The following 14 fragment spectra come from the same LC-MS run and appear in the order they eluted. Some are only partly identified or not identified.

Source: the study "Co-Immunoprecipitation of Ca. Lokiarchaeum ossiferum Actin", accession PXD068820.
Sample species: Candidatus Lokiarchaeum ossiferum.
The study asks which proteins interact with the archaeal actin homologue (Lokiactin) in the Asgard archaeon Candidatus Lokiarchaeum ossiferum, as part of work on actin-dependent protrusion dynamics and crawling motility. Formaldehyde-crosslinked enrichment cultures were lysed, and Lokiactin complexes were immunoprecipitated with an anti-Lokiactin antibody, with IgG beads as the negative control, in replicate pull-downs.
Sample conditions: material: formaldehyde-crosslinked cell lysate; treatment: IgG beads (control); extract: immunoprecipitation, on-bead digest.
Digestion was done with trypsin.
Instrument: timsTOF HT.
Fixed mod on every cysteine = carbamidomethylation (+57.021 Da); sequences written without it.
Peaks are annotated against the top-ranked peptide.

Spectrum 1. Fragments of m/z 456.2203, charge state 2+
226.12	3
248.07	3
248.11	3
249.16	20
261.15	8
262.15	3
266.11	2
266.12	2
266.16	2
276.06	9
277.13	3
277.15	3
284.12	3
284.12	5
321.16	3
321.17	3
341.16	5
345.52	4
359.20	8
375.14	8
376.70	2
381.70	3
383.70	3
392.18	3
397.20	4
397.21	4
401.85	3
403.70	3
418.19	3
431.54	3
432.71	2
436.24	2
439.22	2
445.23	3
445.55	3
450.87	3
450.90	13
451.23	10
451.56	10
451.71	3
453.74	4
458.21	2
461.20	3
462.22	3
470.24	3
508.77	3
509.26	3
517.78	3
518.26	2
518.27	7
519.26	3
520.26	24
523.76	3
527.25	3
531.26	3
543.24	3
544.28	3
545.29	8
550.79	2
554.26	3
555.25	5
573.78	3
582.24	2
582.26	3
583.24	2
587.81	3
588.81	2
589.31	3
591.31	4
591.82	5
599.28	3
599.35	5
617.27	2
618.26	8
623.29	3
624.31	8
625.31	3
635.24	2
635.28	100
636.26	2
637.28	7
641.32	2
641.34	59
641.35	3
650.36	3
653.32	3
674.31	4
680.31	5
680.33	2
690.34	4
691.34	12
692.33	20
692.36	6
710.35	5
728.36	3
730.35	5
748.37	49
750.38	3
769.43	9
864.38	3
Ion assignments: y_2 +NK at 261.15, y_4 +CV at 520.26, y_5 +D at 635.28, y_6 +I at 748.37, b_2 +YI at 277.15, b_3 +D at 392.18, y_5-H2O at 617.27, y_5-NH3 at 618.26, y_6-H2O at 730.35, a_2 at 249.16, int DCV at 375.14
Candidate sequences:
#1 YIDCVNK	0.80

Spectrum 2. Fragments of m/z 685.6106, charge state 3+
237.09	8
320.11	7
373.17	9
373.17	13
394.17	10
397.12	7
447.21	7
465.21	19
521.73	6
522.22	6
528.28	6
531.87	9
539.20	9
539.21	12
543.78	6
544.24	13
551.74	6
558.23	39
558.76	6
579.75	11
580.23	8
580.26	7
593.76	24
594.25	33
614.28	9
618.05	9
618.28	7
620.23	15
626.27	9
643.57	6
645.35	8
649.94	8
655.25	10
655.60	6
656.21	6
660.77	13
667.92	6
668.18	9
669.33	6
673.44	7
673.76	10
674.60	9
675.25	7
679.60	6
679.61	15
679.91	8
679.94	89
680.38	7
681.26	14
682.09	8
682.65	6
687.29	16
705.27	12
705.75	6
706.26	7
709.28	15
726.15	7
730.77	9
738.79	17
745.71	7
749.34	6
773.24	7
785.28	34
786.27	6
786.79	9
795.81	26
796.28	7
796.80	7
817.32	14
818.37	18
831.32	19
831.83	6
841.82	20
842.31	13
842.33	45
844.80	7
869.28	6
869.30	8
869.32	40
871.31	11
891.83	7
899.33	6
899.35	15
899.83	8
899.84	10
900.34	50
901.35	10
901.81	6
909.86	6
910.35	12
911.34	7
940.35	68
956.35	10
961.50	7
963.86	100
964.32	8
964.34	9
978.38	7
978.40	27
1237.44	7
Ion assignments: y_3 +CSK at 394.17, y_4 +A at 465.21, y_5 +D at 580.23, y_6 +E at 709.28, y_7 +C at 869.32, y_8 +A at 940.35, y_9++ +H at 539.21, y_10 +C at 1237.44, y_12++ +TA at 705.27, y_13++ +C at 785.28, y_14++ +L at 841.82, y_15++ +D at 899.33, y_16++ +E at 963.86, b_3 +KED at 373.17, b_7 at 818.37, b_8 +C at 978.40, b_9++ +H at 558.23, b_10++ +A at 593.76, b_11++ +C at 673.76, b_13++ +ED at 795.81, b_14++ +A at 831.32, b_15++ +C at 911.34, y_4-H2O at 447.21, b_13-H2O++ at 786.79, precursor-H2O+++ at 679.60, precursor-NH3+++ at 679.94, y_15++ M+1 at 899.83
Candidate sequences:
#1 KEDLCTACHACEDACSK	0.99
Modifications: only the fixed ones | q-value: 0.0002 | Order not shown by the fragments: T6-A7, S16-K17

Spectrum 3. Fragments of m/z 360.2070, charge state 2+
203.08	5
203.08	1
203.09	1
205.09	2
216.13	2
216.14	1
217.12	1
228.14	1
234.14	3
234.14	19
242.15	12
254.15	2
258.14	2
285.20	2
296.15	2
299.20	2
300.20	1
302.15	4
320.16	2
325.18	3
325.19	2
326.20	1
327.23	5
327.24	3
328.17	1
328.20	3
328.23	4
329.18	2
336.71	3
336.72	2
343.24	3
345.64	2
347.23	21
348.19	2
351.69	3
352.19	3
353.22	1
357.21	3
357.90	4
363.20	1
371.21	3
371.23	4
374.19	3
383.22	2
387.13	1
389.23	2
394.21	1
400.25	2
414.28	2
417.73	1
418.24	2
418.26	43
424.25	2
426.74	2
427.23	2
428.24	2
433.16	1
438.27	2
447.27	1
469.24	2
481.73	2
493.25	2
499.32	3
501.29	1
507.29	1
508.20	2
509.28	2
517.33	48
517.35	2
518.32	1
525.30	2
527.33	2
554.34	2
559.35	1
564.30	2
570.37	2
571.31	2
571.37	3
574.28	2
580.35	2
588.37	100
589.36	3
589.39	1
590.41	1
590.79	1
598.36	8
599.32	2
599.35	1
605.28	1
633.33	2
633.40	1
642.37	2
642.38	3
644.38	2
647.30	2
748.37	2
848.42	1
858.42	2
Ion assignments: y_2 +SK at 234.14, y_3 +I at 347.23, y_4 +A at 418.26, y_5 +V at 517.33, y_6 +A at 588.37, b_2 +MA at 203.09, b_3 +V at 302.15, y_2-H2O at 216.14, y_2-NH3 at 217.12, y_4-H2O at 400.25, y_5-H2O at 499.32, y_6-H2O at 570.37, precursor-NH3++ at 351.69, int AVA at 242.15, int VAIS at 371.23
Candidate sequences:
#1 MAVAISK	0.98
Modifications: none | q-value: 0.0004 | Order not shown by the fragments: S6-K7

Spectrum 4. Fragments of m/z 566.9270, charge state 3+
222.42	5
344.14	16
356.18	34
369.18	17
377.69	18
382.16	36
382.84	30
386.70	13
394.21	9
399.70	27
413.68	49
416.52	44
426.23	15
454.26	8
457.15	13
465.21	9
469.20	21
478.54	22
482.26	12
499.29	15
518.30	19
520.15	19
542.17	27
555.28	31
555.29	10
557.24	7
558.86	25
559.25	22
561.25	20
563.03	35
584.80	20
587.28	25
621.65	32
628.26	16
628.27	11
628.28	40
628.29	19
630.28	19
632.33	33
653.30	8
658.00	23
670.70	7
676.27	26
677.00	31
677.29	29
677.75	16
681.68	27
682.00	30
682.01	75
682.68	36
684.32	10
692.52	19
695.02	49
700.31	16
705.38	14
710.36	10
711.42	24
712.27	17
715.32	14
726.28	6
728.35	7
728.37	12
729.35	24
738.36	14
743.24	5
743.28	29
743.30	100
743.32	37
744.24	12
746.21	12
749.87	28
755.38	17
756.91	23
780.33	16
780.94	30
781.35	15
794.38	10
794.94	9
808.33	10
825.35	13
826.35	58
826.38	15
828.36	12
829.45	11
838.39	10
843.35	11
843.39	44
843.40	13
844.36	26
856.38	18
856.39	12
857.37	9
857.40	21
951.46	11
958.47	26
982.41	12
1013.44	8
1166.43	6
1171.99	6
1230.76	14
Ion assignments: y_4 at 557.24, y_5 +A at 628.28, y_6 +D at 743.30, y_7 +I at 856.39, b_4 at 499.29, b_6 +ND at 728.35, b_7 +D at 843.39, y_6-NH3 at 726.28, y_7-H2O at 838.39, b_3-NH3 at 369.18, b_4-NH3 at 482.26, b_6-NH3++ at 356.18, b_7-NH3 at 826.35, b_7-NH3++ at 413.68, precursor-NH3+++ at 561.25, int DDI at 344.14
Candidate sequences:
#1 QKEINDDIDACYSK	0.90
Modifications: only the fixed ones | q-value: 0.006 | Order not shown by the fragments: Q1-I4, N5-D6, C11-K14

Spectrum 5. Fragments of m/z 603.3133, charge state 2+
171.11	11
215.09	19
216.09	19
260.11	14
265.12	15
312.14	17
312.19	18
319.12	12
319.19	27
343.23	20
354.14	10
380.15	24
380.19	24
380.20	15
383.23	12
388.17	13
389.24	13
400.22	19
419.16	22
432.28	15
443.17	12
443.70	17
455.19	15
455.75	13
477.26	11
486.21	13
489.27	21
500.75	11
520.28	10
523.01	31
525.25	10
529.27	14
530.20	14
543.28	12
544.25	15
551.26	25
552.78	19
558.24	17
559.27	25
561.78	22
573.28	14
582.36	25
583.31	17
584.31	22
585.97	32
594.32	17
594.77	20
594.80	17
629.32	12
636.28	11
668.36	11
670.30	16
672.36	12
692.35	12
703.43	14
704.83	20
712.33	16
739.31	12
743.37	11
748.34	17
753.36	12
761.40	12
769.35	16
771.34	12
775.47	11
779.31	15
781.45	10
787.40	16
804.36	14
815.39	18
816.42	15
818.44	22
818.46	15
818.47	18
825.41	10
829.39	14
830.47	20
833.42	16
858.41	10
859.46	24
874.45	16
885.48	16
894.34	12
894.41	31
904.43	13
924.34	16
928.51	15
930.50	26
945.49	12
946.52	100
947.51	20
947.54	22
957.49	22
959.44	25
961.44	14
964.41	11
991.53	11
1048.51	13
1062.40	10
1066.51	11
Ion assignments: y_3 +TAK at 319.19, y_4 +I at 432.28, y_7 +GTI at 703.43, y_8 +D at 818.46, y_9 +Q at 946.52, b_2 +CV at 260.11, b_3 +Q at 388.17, y_9-H2O at 928.51, precursor-H2O++ at 594.32, precursor-NH3++ at 594.80
Candidate sequences:
#1 CVQDGTIITAK	0.90
Modifications: only the fixed ones | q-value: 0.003 | Order not shown by the fragments: C1-V2, G5-I7, T9-K11

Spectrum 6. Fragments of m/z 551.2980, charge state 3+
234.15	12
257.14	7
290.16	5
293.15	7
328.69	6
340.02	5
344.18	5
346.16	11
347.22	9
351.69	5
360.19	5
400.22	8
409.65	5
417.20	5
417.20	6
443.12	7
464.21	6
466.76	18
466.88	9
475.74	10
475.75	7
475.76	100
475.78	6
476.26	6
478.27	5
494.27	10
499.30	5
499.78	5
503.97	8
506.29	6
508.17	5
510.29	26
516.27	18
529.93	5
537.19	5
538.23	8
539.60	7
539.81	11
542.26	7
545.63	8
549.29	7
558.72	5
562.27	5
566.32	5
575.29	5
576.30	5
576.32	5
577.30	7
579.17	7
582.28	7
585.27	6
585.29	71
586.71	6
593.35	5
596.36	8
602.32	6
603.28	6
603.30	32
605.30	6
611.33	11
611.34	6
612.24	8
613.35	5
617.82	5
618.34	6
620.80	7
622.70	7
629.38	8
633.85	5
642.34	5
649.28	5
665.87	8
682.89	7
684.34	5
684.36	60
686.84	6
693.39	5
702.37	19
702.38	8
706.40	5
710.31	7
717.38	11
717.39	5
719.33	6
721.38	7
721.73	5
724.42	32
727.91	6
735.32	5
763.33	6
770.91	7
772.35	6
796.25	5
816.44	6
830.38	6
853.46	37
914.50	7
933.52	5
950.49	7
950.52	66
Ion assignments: y_2 +SK at 234.15, y_3 +I at 347.22, y_4 +Y at 510.29, y_5 +T at 611.34, y_6 +I at 724.42, y_7 +E at 853.46, y_8 +P at 950.52, y_8++ at 475.76, y_11++ +VSV at 618.34, b_3 +AHH at 346.16, b_4 +A at 417.20, b_5 +V at 516.27, b_6 +S at 603.30, b_7 +V at 702.37, b_7++ at 351.69, y_8-H2O++ at 466.76, b_6-H2O at 585.29, b_6-H2O++ at 293.15, b_7-H2O at 684.36, precursor-NH3+++ at 545.63, int EIT at 344.18, int PEITYI at 717.38
Candidate sequences:
#1 AHHAVSVPEITYISK	0.99
Modifications: none | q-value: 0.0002 | Order not shown by the fragments: A1-H3, S14-K15

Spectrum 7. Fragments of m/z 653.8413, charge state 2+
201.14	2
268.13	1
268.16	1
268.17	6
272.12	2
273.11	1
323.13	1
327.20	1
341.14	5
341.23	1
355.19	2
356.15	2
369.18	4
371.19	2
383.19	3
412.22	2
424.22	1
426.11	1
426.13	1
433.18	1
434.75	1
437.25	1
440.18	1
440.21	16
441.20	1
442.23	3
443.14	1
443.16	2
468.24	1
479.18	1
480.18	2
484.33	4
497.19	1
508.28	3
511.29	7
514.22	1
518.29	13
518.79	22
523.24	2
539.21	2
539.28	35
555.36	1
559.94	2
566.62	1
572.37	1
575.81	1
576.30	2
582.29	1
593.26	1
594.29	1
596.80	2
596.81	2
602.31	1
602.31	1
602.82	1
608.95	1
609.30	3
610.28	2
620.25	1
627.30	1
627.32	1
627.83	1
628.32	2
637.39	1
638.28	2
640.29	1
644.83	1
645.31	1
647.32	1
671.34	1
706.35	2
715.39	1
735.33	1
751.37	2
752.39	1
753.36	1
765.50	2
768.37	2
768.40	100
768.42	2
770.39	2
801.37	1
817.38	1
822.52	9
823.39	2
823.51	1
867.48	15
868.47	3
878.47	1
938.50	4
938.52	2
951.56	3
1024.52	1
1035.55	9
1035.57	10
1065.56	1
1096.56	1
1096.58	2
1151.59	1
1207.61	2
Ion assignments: y_3 +VYR at 437.25, y_4 +A at 508.28, y_5 +Y at 671.34, y_6 +P at 768.40, y_7 +V at 867.48, y_8 +A at 938.50, y_9 +P at 1035.57, y_9++ at 518.29, y_10++ +D at 575.81, y_11 +G at 1207.61, b_3 +VGD at 272.12, b_4 +P at 369.18, b_5 +A at 440.21, b_6 +V at 539.28, y_6-NH3 at 751.37, a_5 at 412.22, a_6 at 511.29, precursor-H2O++ at 644.83, int PAV at 268.17, int GDPA at 341.14, int DPAV at 383.19, int PYAVY at 594.29
Candidate sequences:
#1 VGDPAVPYAVYR	0.99
Modifications: none | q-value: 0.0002 | Order not shown by the fragments: V10-R12

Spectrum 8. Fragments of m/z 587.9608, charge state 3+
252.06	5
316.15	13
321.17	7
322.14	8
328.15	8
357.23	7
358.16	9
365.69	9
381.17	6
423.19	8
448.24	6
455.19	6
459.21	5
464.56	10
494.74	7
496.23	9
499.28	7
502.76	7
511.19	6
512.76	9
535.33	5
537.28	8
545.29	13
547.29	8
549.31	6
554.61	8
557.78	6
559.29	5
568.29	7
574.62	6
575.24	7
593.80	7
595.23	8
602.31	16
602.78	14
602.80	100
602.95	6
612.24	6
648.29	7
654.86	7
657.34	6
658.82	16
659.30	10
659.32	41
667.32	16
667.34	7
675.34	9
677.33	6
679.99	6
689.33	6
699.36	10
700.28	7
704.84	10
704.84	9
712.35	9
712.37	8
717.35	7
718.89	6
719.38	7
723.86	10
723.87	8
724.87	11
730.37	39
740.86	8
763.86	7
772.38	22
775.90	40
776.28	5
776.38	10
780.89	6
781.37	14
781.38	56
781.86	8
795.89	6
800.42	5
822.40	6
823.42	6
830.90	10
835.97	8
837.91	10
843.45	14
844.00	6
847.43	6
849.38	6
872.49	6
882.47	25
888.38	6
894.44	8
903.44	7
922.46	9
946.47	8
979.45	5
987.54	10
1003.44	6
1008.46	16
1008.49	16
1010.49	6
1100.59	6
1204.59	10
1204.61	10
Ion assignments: y_6 at 675.34, y_7 +F at 822.40, y_9 +DA at 1008.46, y_11 +PV at 1204.59, y_11++ at 602.80, y_12++ +E at 667.32, y_13++ +L at 723.86, y_14++ +D at 781.38, y_15++ +V at 830.90, b_3 +TVD at 316.15, y_6-H2O at 657.34, y_9-NH3++ at 496.23, y_11-H2O++ at 593.80, y_14-H2O++ at 772.38, b_9-H2O at 922.46
Candidate sequences:
#1 TVDLEPVDAFGEREGK	0.99
Modifications: none | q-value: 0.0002 | Order not shown by the fragments: P6-V7, D8-A9, G11-K16

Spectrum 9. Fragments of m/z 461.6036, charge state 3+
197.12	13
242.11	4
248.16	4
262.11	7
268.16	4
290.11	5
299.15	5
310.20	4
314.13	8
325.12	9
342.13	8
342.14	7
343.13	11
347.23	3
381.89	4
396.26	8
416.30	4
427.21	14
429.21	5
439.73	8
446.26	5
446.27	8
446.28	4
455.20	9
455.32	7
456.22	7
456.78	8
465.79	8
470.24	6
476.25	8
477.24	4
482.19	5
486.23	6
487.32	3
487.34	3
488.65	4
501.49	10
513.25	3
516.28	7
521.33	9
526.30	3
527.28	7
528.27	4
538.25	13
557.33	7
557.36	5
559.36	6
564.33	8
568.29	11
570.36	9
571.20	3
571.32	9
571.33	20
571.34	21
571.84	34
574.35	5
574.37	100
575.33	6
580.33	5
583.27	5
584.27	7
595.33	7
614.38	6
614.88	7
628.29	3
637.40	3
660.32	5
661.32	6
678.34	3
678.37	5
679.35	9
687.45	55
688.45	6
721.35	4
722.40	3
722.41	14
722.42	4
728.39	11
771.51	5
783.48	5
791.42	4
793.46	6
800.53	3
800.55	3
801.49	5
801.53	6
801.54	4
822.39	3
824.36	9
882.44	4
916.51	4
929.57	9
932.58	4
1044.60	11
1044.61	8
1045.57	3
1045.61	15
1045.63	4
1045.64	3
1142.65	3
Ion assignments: y_4 at 487.34, y_5 +S at 574.37, y_6 +I at 687.45, y_7 +L at 800.53, y_8 +E at 929.57, y_9 +D at 1044.60, y_10++ +P at 571.33, b_5 at 583.27, y_5-NH3 at 557.33, y_8-NH3++ at 456.78, b_6-H2O at 678.34, b_7-H2O at 791.42, int PDE at 342.13, int PDELI at 568.29
Candidate sequences:
#1 QIPDELISALRK	0.99
Modifications: none | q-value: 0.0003 | Order not shown by the fragments: Q1-I2, A9-K12

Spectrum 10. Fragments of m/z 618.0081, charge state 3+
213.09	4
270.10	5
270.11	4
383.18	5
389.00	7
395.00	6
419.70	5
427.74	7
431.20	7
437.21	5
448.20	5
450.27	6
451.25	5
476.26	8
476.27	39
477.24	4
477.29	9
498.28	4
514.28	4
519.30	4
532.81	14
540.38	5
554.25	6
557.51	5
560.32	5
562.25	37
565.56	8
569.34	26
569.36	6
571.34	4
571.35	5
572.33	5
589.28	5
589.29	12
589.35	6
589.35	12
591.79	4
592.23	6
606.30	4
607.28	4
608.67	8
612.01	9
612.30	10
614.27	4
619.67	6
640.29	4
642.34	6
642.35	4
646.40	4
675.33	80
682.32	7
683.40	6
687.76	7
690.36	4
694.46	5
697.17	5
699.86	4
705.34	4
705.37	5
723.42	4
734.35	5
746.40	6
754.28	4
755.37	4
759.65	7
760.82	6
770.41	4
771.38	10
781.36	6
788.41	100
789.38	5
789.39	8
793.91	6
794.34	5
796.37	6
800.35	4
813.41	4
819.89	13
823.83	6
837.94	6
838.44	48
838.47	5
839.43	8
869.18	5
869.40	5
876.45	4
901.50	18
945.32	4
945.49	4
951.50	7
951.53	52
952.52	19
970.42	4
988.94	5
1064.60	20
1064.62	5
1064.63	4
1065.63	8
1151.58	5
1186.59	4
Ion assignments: y_4 at 448.20, y_5 +N at 562.25, y_6 +L at 675.33, y_7 +I at 788.41, y_8 +L at 901.50, y_8++ at 451.25, y_12++ at 642.35, b_5 at 569.34, b_7 +PG at 723.42, b_8 +D at 838.44, b_9 +L at 951.53, b_9++ at 476.27, b_10 +L at 1064.60, b_10++ at 532.81, b_11++ +I at 589.35, y_7-H2O at 770.41, y_7-NH3 at 771.38, precursor-H2O+++ at 612.01
Candidate sequences:
#1 AREIVPGDLLILNEGDK	0.99
Modifications: none | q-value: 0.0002 | Order not shown by the fragments: A1-V5, P6-G7, E14-K17

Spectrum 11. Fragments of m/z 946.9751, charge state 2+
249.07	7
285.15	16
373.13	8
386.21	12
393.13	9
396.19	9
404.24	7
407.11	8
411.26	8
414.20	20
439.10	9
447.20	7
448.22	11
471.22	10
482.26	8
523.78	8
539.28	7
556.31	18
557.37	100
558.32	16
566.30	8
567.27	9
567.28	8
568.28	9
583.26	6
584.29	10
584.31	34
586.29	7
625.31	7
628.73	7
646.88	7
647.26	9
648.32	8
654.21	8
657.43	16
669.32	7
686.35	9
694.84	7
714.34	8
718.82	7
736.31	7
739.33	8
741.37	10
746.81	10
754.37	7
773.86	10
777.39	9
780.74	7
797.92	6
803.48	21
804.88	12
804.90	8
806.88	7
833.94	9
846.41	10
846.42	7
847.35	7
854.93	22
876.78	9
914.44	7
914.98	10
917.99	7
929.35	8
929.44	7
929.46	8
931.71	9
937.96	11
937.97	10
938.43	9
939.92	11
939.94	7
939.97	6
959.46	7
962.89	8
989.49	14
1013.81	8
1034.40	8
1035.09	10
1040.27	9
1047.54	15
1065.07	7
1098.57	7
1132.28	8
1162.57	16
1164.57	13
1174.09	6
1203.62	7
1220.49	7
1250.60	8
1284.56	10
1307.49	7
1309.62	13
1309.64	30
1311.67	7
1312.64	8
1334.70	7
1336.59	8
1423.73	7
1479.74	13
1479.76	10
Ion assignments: y_5 at 557.37, y_7 +M[+15.9949]V at 803.48, y_9 +DE at 1047.54, y_10 +D at 1162.57, y_11 +F at 1309.64, y_13 +GI at 1479.74, y_14++ +E at 804.90, b_3 +ANV at 285.15, b_4 +E at 414.20, b_5 +G at 471.22, b_6 +I at 584.31, b_8 +FD at 846.41, b_12 at 1336.59, y_10-CH4SO at 1098.57, b_4-H2O at 396.19, b_6-H2O at 566.30, b_6-NH3 at 567.28, b_7-NH3 at 714.34, b_11-NH3 at 1220.49, a_4 at 386.21, a_6 at 556.31, precursor-CH4SO++ at 914.98, precursor-H2O++ at 937.96, int VPIT at 411.26
Candidate sequences:
#1 ANVEGIFDDEM[+15.9949]VPITVK	0.99
Modifications: oxidation on M11 | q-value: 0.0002 | Order not shown by the fragments: A1-V3, D9-E10, M11-V12, P13-K17

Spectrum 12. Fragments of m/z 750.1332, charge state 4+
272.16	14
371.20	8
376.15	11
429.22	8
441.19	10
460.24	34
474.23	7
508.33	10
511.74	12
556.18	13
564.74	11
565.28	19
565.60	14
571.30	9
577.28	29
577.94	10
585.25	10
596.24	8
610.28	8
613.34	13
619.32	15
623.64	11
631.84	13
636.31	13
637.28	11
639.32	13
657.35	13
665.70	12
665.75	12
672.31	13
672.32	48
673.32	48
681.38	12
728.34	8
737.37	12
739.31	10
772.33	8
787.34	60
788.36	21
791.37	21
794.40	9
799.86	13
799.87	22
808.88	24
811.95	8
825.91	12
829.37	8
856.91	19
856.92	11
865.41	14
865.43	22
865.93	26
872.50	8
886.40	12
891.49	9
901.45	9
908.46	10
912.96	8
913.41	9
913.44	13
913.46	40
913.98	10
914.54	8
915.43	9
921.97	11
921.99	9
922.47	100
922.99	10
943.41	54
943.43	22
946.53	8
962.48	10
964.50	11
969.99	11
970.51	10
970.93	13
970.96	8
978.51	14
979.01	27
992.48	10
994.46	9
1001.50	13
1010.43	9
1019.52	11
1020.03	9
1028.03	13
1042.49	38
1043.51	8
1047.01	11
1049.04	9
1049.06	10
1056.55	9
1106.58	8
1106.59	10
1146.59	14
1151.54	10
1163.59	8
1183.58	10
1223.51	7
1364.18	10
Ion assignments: y_4 at 460.24, y_6 +PD at 672.32, y_7 +D at 787.34, y_8 +V at 886.40, y_9 +G at 943.43, y_10 +V at 1042.49, b_6 at 772.33, b_7 +G at 829.37, b_15++ at 808.88, b_16++ +L at 865.43, b_16+++ at 577.28, b_17++ +L at 921.97, b_18++ +I at 978.51, b_19++ +V at 1028.03, b_20++ +G at 1056.55, b_22++ +VD at 1163.59, b_15-H2O++ at 799.87, b_16-NH3++ at 856.91, b_17-H2O++ at 912.96, b_17-NH3++ at 913.46, b_18-NH3++ at 969.99, b_19-NH3++ at 1019.52, b_16++ M+1 at 865.93, b_18++ M+1 at 979.01
Candidate sequences:
#1 QQYSQHGGVRPFGSSLLIVGVDPDGMPR	0.90
Modifications: none | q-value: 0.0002 | Order not shown by the fragments: Q1-H6, G8-S15, P23-D24, G25-R28

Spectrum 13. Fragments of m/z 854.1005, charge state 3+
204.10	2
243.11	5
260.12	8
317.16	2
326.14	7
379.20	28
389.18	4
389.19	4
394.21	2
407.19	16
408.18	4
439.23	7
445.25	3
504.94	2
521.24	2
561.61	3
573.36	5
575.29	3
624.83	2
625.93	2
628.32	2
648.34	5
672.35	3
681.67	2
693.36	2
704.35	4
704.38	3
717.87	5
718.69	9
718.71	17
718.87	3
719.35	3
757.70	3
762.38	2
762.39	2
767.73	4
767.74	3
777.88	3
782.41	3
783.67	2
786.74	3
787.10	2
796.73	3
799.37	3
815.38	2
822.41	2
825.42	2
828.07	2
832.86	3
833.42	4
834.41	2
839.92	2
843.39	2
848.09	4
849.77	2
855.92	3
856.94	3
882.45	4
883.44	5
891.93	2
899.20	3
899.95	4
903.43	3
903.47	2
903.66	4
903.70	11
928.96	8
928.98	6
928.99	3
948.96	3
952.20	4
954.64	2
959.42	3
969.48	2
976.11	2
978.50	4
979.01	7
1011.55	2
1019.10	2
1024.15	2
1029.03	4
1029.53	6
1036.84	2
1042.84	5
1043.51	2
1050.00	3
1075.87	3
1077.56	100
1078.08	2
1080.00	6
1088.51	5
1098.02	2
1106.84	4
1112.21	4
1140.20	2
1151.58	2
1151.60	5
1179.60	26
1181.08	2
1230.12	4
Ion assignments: y_5 at 573.36, y_11++ at 648.34, y_13++ +LD at 762.39, y_15++ +FW at 928.98, y_16++ +V at 978.50, y_17++ +T at 1029.03, y_18++ +P at 1077.56, y_19+++ +F at 767.73, y_20++ +G at 1179.60, y_20+++ at 786.74, y_21++ +T at 1230.12, b_3 +TTG at 260.12, b_4 +F at 407.19, b_7 +PTV at 704.35, y_10-NH3++ at 575.29, b_4-H2O at 389.18, b_8-H2O at 833.42, a_4 at 379.20, precursor-H2O+++ at 848.09, int FPTV at 445.25, y_17++ M+1 at 1029.53
Candidate sequences:
#1 TTGFPTVFWLDENRAHDAELIK	0.90
Modifications: none | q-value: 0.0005 | Order not shown by the fragments: F8-W9, L10-D11, E12-D17, A18-K22

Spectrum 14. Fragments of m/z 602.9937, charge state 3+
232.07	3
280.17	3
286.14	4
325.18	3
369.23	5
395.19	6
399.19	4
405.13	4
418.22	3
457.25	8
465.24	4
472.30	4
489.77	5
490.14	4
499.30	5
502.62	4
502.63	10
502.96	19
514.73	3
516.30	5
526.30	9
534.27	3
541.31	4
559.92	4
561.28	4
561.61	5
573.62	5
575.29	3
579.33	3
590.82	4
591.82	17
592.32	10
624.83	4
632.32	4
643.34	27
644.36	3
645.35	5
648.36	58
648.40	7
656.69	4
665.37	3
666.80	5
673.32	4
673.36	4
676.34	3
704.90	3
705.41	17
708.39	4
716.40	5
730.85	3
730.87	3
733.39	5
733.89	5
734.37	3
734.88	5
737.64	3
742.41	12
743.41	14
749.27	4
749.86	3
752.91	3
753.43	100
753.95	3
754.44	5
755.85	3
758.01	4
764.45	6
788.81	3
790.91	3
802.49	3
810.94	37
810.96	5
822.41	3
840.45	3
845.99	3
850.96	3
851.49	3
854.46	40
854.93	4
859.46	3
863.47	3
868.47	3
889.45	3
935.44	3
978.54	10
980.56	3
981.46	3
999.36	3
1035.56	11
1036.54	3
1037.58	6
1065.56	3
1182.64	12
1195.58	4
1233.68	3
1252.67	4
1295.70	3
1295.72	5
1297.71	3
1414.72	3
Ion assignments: y_3 +YFK at 457.25, y_5 +SV at 643.34, y_6 +V at 742.41, y_8 +HV at 978.54, y_8++ at 489.77, y_9 +G at 1035.56, y_10 +F at 1182.64, y_10++ at 591.82, y_11 +I at 1295.72, y_11++ at 648.36, y_12++ +I at 704.90, y_13++ +P at 753.43, y_13+++ at 502.63, y_14++ +D at 810.94, y_15++ +S at 854.46, b_4 at 399.19, b_10 at 1065.56, b_12-H2O at 1233.68, a_10 at 1037.58
Candidate sequences:
#1 VSDPIIFGHVVSVYFK	0.99
Modifications: none | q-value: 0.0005 | Order not shown by the fragments: H9-V10, S12-V13, Y14-K16